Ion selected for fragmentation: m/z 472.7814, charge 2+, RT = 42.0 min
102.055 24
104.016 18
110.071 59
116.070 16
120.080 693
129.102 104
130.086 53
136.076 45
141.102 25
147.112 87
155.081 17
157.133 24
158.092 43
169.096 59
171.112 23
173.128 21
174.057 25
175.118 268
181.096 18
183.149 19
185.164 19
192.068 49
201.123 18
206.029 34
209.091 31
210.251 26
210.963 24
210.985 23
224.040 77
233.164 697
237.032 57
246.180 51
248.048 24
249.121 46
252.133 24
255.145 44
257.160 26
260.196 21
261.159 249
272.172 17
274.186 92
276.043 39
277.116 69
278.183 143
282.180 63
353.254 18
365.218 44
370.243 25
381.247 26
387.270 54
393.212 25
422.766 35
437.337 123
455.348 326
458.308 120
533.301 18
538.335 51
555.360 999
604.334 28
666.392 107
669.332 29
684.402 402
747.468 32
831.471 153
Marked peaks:
  102.055 immonium E
  120.080 immonium F
  141.102 internal-PA-CO
  158.092 y1-NH3
  169.096 internal-PA
  175.118 y1
  233.164 a2
  249.121 internal-FE-CO
  257.160 y2-NH3
  261.159 b2
  274.186 y2
  277.116 internal-FE
  278.183 y5²⁺
  282.180 internal-PAL
  370.243 y3-NH3
  381.247 internal-PALV
  387.270 y3
  458.308 y4
  538.335 y5-NH3
  555.360 y5
  666.392 y6-H2O
  684.402 y6
  831.471 y7
Best hit: LFEPALVR
Match confidence: moderate, 70%
Also possible: IFEPALVR (very low, 30%)

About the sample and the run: enzyme=trypsin. Spectrometer: Q Exactive HF.